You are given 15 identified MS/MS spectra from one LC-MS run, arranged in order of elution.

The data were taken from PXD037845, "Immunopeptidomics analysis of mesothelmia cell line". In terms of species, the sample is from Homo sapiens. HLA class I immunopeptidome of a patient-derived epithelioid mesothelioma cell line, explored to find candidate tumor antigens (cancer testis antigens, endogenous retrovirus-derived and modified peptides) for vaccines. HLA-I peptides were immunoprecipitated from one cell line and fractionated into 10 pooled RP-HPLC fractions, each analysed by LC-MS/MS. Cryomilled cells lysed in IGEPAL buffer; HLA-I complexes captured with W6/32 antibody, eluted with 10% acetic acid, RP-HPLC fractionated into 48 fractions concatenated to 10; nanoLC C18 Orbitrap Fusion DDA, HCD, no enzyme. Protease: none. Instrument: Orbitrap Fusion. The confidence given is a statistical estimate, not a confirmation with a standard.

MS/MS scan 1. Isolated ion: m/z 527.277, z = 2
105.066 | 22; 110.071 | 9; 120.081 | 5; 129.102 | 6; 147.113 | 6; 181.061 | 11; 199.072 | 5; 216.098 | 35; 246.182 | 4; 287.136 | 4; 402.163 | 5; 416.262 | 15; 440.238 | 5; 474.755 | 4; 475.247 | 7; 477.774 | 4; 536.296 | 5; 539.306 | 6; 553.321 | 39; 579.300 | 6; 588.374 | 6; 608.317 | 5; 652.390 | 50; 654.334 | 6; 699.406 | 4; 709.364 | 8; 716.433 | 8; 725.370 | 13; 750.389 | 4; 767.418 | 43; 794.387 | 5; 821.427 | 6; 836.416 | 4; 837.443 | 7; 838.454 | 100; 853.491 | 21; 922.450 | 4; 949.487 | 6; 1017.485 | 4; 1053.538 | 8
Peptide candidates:
1. SQADVHRQI (99%)
Order not fixed by the main ion series: S1-Q2
Fragment annotation: 110.071 imm(H); 199.072 b2-NH3; 216.098 b2; 287.136 b3; 402.163 b4; 416.262 y3; 474.755 y8-H2O²⁺; 475.247 y8-NH3²⁺; 536.296 y4-NH3; 553.321 y4; 652.390 y5; 750.389 y6-NH3; 767.418 y6; 794.387 b7; 821.427 y7-NH3; 838.454 y7; 922.450 b8; 949.487 y8-NH3
Likely co-fragmented peptide: VTHQSVGVVK, 2+, precursor 527.31. Ions: 147.113 y1; 246.182 y2; 588.374 y6; 709.364 b7; 716.433 y7; 853.491 y8

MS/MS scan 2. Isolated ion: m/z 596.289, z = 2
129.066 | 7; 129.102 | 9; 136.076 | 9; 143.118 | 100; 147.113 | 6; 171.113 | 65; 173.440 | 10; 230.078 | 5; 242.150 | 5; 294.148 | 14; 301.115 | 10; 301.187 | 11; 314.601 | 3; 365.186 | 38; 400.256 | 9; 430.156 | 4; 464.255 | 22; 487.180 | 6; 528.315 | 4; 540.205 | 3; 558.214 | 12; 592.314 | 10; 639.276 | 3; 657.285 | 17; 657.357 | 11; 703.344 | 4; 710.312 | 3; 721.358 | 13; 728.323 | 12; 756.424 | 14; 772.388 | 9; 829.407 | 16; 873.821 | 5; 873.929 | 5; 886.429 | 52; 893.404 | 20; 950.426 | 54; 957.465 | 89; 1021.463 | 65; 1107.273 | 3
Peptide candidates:
1. AVAGGDEQVAM(+15.99)K (99%)
Order not fixed by the main ion series: A1-V2, G5-D6
Fragment annotation: 129.066 AG internal; 129.102 y1-H2O; 143.118 a2; 147.113 y1; 171.113 b2; 230.078 GGD internal; 242.150 b3; 294.148 y2; 301.115 AGGD internal; 301.187 y3-CH4SO; 365.186 y3; 400.256 y4-CH4SO; 430.156 GDEQ internal; 464.255 y4; 528.315 y5-CH4SO; 592.314 y5; 657.357 y6-CH4SO; 703.344 y6-H2O; 710.312 b8-H2O; 721.358 y6; 728.323 b8; 772.388 y7-CH4SO; 829.407 y8-CH4SO; 886.429 y9-CH4SO; 893.404 y8; 950.426 y9; 957.465 y10-CH4SO; 1021.463 y10

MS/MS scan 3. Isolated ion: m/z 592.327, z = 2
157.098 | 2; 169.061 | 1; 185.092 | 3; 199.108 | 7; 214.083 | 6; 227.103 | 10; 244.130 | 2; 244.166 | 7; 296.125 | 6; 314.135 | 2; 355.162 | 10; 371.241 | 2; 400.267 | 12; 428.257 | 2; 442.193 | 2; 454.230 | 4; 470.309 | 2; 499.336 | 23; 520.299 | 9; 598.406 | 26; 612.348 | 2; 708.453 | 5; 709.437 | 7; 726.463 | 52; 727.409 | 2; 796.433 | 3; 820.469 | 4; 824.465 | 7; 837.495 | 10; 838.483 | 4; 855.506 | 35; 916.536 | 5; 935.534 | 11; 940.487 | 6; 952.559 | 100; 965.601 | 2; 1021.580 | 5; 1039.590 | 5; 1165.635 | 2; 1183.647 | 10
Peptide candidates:
1. GSSPEQVVRPK (99%)
Order not fixed by the main ion series: G1-S2, P10-K11
Fragment annotation: 157.098 SP-CO internal; 185.092 SP internal; 199.108 PE-CO internal; 214.083 b3-H2O; 227.103 PE internal; 244.166 y2; 296.125 SPE-H2O internal; 314.135 SPE internal; 355.162 PEQ internal; 400.267 y3; 428.257 y7²⁺; 442.193 SPEQ internal; 454.230 PEQV internal; 499.336 y4; 520.299 y9²⁺; 598.406 y5; 709.437 y6-NH3; 726.463 y6; 837.495 y7-H2O; 838.483 y7-NH3; 855.506 y7; 935.534 y8-NH3; 940.487 b9; 952.559 y8; 1021.580 y9-H2O; 1039.590 y9; 1183.647 parent

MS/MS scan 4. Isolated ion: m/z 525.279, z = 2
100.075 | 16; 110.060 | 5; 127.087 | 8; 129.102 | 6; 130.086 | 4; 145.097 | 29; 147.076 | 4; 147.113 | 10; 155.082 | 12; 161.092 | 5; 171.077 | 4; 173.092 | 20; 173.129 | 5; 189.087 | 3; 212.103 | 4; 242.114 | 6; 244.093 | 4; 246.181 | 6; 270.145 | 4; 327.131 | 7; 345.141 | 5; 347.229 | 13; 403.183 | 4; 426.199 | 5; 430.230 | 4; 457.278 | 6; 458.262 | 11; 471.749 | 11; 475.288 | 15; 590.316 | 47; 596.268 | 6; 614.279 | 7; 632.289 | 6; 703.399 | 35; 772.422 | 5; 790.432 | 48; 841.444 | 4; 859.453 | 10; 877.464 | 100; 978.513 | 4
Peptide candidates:
1. ATSSLDQTVK (99%)
Order not fixed by the main ion series: none
Fragment annotation: 129.102 y1-H2O; 130.086 y1-NH3; 145.097 a2; 147.113 y1; 155.082 b2-H2O; 161.092 TS-CO internal; 171.077 TS-H2O internal; 173.092 b2; 189.087 TS internal; 242.114 b3-H2O; 244.093 DQ internal; 246.181 y2; 327.131 DQT-H2O internal; 345.141 DQT internal; 347.229 y3; 403.183 SSLD internal; 430.230 y8-H2O²⁺; 457.278 y4-H2O; 458.262 y4-NH3; 475.288 y4; 590.316 y5; 703.399 y6; 772.422 y7-H2O; 790.432 y7; 859.453 y8-H2O; 877.464 y8; 978.513 y9

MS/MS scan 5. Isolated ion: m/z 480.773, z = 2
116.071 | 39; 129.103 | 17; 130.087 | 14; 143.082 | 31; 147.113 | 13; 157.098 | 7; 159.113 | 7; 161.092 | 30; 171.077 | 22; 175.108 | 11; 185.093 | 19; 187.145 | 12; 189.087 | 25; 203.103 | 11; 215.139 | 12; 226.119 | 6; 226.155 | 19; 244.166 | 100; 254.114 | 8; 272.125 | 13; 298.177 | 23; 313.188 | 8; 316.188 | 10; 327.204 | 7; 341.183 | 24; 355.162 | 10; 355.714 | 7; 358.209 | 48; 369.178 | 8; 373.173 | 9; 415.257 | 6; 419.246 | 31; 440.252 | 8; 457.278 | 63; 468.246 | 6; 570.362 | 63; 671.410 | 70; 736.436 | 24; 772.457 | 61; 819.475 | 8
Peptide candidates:
1. STTTIVNPK (99%)
Order not fixed by the main ion series: S1-T2
Fragment annotation: 129.103 y1-H2O; 130.087 y1-NH3; 147.113 y1; 161.092 a2; 171.077 b2-H2O; 175.108 TT-CO internal; 185.093 TT-H2O internal; 187.145 TI-CO internal; 189.087 b2; 203.103 TT internal; 215.139 TI internal; 226.155 y2-H2O; 244.166 y2; 272.125 b3-H2O; 298.177 TTI-H2O internal; 316.188 TTI internal; 327.204 y6-H2O²⁺; 341.183 y3-NH3; 358.209 y3; 373.173 b4-H2O; 415.257 TTIV internal; 440.252 y4-NH3; 457.278 y4; 570.362 y5; 671.410 y6; 772.457 y7

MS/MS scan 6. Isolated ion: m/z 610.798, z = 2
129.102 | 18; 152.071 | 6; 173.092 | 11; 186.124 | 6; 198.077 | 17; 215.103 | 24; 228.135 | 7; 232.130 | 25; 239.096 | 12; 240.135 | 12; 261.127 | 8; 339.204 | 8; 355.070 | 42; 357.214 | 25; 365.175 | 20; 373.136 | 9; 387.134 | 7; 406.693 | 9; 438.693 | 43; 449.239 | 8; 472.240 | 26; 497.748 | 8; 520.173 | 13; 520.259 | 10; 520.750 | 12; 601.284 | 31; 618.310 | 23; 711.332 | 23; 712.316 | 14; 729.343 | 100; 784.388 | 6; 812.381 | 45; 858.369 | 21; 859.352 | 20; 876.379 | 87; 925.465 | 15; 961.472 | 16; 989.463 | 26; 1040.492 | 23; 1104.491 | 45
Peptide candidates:
1. KEVDEQM(+15.99)LNV (99%)
Order not fixed by the main ion series: K1-V3, N9-V10
Fragment annotation: 215.103 y2-NH3; 228.135 LN internal; 232.130 y2; 240.135 b2-H2O; 261.127 M(+15.99)L internal; 339.204 b3-H2O; 357.214 b3; 365.175 b6²⁺; 373.136 DEQ internal; 438.693 b7²⁺; 472.240 b4; 520.173 DEQM(+15.99) internal; 601.284 b5; 711.332 b6-H2O; 712.316 b6-NH3; 729.343 b6; 812.381 b7-CH4SO; 858.369 b7-H2O; 859.352 b7-NH3; 876.379 b7; 925.465 b8-CH4SO; 961.472 a8; 989.463 b8

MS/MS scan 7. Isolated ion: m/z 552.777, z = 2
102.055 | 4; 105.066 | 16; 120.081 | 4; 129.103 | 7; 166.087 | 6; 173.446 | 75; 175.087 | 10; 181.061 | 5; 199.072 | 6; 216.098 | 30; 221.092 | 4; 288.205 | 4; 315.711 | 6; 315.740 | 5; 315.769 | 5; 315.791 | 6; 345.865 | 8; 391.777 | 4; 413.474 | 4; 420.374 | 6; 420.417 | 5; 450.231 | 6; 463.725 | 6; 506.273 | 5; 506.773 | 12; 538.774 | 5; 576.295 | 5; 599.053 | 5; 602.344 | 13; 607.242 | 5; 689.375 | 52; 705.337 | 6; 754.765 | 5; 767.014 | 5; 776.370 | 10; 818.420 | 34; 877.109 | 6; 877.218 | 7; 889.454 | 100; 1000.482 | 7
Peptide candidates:
1. SQAESWQRL (99%)
Order not fixed by the main ion series: S1-Q2, W6-Q7, R8-L9
Fragment annotation: 102.055 imm(E); 199.072 b2-NH3; 216.098 b2; 288.205 y2; 602.344 y4; 689.375 y5; 818.420 y6; 889.454 y7; 1000.482 y8-NH3

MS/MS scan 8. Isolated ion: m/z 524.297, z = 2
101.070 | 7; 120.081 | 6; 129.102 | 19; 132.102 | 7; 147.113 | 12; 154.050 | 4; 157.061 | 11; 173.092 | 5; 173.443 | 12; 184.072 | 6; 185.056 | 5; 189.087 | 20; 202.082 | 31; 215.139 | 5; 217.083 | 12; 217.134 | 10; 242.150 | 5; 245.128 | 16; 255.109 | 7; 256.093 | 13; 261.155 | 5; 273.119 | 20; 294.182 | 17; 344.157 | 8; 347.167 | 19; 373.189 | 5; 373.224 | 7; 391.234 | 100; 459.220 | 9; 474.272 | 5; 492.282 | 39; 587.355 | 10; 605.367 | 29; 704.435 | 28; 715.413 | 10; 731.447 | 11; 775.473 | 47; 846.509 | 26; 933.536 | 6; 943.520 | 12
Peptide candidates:
1. NSAAVITPFK (99%)
Order not fixed by the main ion series: none
Fragment annotation: 120.081 imm(F); 129.102 y1-H2O; 147.113 y1; 184.072 b2-H2O; 185.056 b2-NH3; 202.082 b2; 215.139 IT internal; 217.134 PF-CO internal; 242.150 AAV internal; 245.128 PF internal; 255.109 b3-H2O; 256.093 b3-NH3; 273.119 b3; 294.182 y2; 344.157 b4; 373.224 y3-H2O; 391.234 y3; 474.272 y4-H2O; 492.282 y4; 587.355 y5-H2O; 605.367 y5; 704.435 y6; 775.473 y7; 846.509 y8; 933.536 y9

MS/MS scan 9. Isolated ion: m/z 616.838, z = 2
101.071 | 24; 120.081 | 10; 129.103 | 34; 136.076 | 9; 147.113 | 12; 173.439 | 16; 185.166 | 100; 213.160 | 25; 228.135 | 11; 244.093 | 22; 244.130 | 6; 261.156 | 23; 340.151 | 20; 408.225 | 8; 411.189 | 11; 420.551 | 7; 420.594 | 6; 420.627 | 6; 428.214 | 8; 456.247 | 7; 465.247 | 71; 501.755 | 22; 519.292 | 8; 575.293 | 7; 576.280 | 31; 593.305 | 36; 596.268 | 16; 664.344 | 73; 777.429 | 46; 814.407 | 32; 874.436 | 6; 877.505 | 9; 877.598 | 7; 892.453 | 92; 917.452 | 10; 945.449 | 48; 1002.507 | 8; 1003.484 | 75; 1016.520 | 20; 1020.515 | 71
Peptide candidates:
1. LVQDLAQGFNK (99%)
Order not fixed by the main ion series: L1-V2
Fragment annotation: 101.071 imm(Q); 120.081 imm(F); 129.103 y1-H2O; 147.113 y1; 185.166 a2; 213.160 b2; 228.135 VQ internal; 244.093 QD internal; 244.130 y2-NH3; 261.156 y2; 408.225 y3; 428.214 QDLA internal; 456.247 b4; 465.247 y4; 501.755 y9-H2O²⁺; 576.280 y5-NH3; 593.305 y5; 664.344 y6; 777.429 y7; 874.436 y8-H2O; 892.453 y8; 1002.507 y9-H2O; 1003.484 y9-NH3; 1020.515 y9

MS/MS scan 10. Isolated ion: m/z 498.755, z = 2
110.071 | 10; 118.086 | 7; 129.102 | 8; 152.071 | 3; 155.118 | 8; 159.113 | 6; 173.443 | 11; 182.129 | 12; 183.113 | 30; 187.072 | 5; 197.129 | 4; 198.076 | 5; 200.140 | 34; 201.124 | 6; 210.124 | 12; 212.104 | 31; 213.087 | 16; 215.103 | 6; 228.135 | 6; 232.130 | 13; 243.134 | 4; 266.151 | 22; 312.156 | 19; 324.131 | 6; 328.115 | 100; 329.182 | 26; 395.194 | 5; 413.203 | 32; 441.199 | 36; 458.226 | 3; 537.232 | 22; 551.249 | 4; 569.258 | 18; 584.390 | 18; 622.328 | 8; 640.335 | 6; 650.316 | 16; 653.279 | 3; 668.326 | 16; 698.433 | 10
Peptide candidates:
1. QVPDDLPNV (99%)
Order not fixed by the main ion series: Q1-V2, P3-L6
Fragment annotation: 118.086 y1; 200.140 a2; 210.124 b2-H2O; 215.103 y2-NH3; 228.135 b2; 232.130 y2; 312.156 y3-NH3; 328.115 PDD internal; 329.182 y3; 441.199 PDDL internal; 537.232 b5-H2O; 640.335 a6; 650.316 b6-H2O; 668.326 b6

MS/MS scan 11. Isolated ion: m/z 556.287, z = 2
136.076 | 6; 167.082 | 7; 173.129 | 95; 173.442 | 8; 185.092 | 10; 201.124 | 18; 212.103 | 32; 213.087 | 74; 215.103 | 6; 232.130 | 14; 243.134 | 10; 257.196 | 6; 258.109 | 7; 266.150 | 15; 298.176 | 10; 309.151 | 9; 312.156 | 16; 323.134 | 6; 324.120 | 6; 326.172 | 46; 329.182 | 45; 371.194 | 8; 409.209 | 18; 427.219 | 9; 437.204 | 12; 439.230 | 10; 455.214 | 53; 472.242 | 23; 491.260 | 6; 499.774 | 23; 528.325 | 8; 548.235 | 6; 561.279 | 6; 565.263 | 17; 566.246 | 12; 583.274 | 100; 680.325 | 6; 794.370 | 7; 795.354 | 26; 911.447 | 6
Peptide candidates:
1. SIPDIEQPNV (90%)
Order not fixed by the main ion series: S1-I2, D4-Q7, N9-V10
Fragment annotation: 173.129 a2; 201.124 b2; 215.103 y2-NH3; 232.130 y2; 298.176 b3; 312.156 y3-NH3; 326.172 IPD internal; 329.182 y3; 371.194 IEQ internal; 439.230 y4-H2O; 455.214 PDIE internal; 583.274 PDIEQ internal; 680.325 PDIEQP internal; 911.447 y8

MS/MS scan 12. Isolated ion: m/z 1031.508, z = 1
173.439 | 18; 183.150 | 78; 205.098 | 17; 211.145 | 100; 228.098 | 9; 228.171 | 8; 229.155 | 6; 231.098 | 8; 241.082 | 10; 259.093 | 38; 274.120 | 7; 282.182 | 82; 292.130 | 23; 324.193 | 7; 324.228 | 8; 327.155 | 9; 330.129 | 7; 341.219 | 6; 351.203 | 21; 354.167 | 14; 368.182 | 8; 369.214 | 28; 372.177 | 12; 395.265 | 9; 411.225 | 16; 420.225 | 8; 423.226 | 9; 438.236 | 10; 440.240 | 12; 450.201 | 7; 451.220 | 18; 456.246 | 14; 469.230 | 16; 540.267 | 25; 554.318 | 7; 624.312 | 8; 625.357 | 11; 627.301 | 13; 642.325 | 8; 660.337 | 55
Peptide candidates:
1. EELPLASSW (99%)
Order not fixed by the main ion series: A6-S7
Fragment annotation: 205.098 y1; 231.098 a2; 259.093 b2; 274.120 y2-H2O; 282.182 PLA internal; 292.130 y2; 324.228 LPL internal; 369.214 PLAS internal; 372.177 b3; 395.265 LPLA internal; 450.201 y4; 451.220 b4-H2O; 456.246 PLASS internal; 469.230 b4; 642.325 y6-H2O; 660.337 y6

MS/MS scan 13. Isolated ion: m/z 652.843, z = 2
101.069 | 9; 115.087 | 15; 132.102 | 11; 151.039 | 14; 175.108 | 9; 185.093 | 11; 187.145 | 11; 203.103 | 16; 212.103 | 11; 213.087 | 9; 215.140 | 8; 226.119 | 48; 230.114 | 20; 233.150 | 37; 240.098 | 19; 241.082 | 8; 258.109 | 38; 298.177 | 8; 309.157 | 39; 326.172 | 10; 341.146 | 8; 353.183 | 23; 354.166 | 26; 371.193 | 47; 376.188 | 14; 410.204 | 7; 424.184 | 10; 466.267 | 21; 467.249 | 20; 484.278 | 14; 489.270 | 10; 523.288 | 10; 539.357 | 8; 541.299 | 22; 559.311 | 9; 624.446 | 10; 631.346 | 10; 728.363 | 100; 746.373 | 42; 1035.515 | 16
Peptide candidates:
1. QEILFDPQTTI (99%)
Order not fixed by the main ion series: Q1-E2, P7-T9
Fragment annotation: 101.069 a1; 132.102 y1; 175.108 TT-CO internal; 185.093 DP-CO internal; 203.103 TT internal; 213.087 DP internal; 215.140 y2-H2O; 226.119 PQ internal; 230.114 a2; 233.150 y2; 240.098 b2-H2O; 241.082 b2-NH3; 258.109 b2; 341.146 DPQ internal; 353.183 b3-H2O; 354.166 b3-NH3; 371.193 b3; 376.188 LFD internal; 466.267 b4-H2O; 467.249 b4-NH3; 484.278 b4; 489.270 ILFD internal; 541.299 y5-H2O; 559.311 y5; 631.346 b5; 728.363 b6-H2O; 746.373 b6

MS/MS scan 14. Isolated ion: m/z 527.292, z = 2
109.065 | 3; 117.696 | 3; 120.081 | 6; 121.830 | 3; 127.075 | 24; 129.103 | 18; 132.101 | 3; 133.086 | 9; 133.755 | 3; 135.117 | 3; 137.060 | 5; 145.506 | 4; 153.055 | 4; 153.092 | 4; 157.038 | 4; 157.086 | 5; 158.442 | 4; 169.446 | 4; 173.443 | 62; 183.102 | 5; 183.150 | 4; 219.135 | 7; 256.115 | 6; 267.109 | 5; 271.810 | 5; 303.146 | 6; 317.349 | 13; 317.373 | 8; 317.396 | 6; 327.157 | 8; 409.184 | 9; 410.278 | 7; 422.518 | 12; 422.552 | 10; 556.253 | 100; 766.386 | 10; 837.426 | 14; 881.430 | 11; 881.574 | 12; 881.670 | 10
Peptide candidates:
1. HEAAFPIAVV (99%)
Order not fixed by the main ion series: H1-E2
Fragment annotation: 120.081 imm(F); 267.109 b2; 327.157 b6²⁺; 409.184 b4; 556.253 b5; 766.386 b7; 837.426 b8

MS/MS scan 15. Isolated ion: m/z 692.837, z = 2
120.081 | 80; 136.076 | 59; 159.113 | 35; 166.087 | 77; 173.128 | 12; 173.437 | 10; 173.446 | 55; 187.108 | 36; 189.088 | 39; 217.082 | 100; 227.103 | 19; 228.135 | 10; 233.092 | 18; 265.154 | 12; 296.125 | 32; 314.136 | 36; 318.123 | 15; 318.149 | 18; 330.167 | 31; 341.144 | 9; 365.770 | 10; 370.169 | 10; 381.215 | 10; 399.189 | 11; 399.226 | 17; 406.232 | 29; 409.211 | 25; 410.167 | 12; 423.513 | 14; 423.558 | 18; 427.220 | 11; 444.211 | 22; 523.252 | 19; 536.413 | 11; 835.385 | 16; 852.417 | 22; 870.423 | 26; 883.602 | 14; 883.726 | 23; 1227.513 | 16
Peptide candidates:
1. SELNPESIYSVF (99%)
Order not fixed by the main ion series: S1-E2, P5-I8, Y9-S10
Fragment annotation: 120.081 imm(F); 136.076 imm(Y); 159.113 SV-CO internal; 166.087 y1; 187.108 SV internal; 189.088 a2; 217.082 b2; 227.103 PE internal; 228.135 LN internal; 265.154 y2; 296.125 PES-H2O internal; 314.136 PES internal; 330.167 b3; 341.144 NPE internal; 427.220 PESI internal; 444.211 b4; 523.252 b5-H2O; 852.417 b8-H2O; 870.423 b8